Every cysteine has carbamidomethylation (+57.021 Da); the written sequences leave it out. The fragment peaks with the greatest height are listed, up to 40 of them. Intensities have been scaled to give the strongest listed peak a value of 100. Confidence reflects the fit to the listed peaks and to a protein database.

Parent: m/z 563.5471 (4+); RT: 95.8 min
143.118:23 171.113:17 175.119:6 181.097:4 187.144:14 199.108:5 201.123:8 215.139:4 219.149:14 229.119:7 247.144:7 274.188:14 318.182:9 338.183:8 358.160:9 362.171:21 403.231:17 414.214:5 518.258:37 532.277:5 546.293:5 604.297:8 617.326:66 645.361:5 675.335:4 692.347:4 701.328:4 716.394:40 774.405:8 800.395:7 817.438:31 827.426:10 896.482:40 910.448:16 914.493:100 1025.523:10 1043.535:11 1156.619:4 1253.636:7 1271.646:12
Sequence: LYHLVNQLGYHLVTFDYR
Estimated confidence: highly likely, 90%
Modified residues: none
Calculated monoisotopic mass: 2250.1586 Da
Mass error: +0.3 ppm
Backbone bonds with an ion: 5 of 17
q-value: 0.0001
Order not shown by the fragments: L1-H3, L4-L12, T14-D16
Peak labels: y1 (175.119), y2 (338.183), b3 (414.214), y5 (701.328), y6 (800.395)

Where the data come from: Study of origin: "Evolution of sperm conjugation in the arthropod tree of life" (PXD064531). Recorded for this sample: organism: Cuerna striata; material: spermatostyles (pooled from several males); extract: SDS-PAGE gel slice, in-gel tryptic digest; fraction: gel slice 3. Digestion enzyme: trypsin. Recorded on Orbitrap Fusion Lumos.